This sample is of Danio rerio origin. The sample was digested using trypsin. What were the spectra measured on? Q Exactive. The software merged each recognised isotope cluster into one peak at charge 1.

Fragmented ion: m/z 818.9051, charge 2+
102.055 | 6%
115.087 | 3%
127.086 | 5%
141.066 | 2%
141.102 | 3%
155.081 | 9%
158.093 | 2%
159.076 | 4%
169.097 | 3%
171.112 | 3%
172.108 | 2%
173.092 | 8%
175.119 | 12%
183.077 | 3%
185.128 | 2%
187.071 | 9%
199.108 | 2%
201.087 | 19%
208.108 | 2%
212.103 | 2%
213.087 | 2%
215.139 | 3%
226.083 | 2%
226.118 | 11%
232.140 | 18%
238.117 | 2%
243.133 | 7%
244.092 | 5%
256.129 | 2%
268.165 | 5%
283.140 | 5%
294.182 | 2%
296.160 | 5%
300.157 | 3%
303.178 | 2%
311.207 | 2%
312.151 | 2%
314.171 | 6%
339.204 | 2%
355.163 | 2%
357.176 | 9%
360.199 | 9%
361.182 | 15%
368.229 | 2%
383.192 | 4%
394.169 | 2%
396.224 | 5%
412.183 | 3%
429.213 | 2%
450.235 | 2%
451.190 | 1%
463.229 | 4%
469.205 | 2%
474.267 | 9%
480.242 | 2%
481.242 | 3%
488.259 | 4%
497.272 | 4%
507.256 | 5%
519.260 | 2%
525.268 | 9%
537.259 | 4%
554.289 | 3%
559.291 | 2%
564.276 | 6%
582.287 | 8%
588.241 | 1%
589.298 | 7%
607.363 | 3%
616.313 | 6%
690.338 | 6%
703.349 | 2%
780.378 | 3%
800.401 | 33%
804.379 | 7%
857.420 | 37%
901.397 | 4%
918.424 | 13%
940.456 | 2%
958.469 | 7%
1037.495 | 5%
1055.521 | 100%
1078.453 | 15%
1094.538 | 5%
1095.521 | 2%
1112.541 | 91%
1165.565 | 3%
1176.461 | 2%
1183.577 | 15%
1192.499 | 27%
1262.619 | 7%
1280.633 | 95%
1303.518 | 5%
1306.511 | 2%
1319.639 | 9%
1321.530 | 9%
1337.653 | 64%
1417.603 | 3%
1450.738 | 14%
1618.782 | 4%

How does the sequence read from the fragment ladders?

In neutral form, the 2+ precursor at m/z 818.9051 has a mass of 1635.796 Da.

The y series goes from the C-terminus, and its starting value is water plus a proton (19.018):
y1 175.119: +156.101 = R
y2 303.178: +128.059 = Q
y3 360.199: +57.021 = G
y4 488.259: +128.060 = Q
y5 559.291: +71.032 = A
y6 616.313: +57.022 = G
y7 703.349: +87.036 = S
y8 800.401: +97.052 = P
y9 857.420: +57.019 = G
y10 958.469: +101.049 = T
y11 1055.521: +97.052 = P
y12 1112.541: +57.020 = G
y13 1183.577: +71.036 = A
y14 1280.633: +97.056 = P
y15 1337.653: +57.020 = G
y16 1450.738: +113.085 = L/I
Step from the last y ion to MH+: 186.06 = a gap that may be W, or A + D, or E + G (this step gives no order)

b-ion ladder, read starting at the N-terminus, from a single proton (1.007):
b? 187.071: +186.064 = a gap that may be W, or A + D, or E + G (this step gives no order)
b? 300.157: +113.086 = L/I
b? 357.176: +57.019 = G
b? 525.268: +168.092 = a gap that may be A + P (this step gives no order)
b? 582.287: +57.019 = G

Together the steps give {186.064}LGPAGPTGPSGAQGQR, with each open stretch written as its mass. Any L could be I.

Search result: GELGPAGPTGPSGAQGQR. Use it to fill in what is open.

GE accounts for the 186.064 gap (calc. 186.064).
Total: 1635.796 Da calculated, 1635.796 Da from the precursor.

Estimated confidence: very strong, 99%
Fragment matches:
102.06	immonium E
127.09	internal GP-CO
141.10	internal PA-CO
155.08	internal GP
158.09	y1-NH3
159.08	a2
169.10	internal PA
171.11	internal LG
175.12	y1
187.07	b2
199.11	internal PT
215.14	internal EL-CO
226.12	internal GPA
238.12	internal GPT-H2O
243.13	internal EL
256.13	internal GPT
268.17	internal LGP
283.14	internal GPAG
300.16	b3
303.18	y2
339.20	internal LGPA
357.18	b4
360.20	y3
429.21	y9++
481.24	internal PAGPTG
488.26	y4
497.27	a6
507.26	b6-H2O
519.26	y11-H2O++
525.27	b6
554.29	a7
559.29	y5
564.28	b7-H2O
582.29	b7
616.31	y6
703.35	y7
800.40	y8
857.42	y9
940.46	y10-H2O
958.47	y10
1055.52	y11
1094.54	y12-H2O
1095.52	y12-NH3
1112.54	y12
1165.57	y13-H2O
1183.58	y13
1262.62	y14-H2O
1280.63	y14
1319.64	y15-H2O
1337.65	y15
1450.74	y16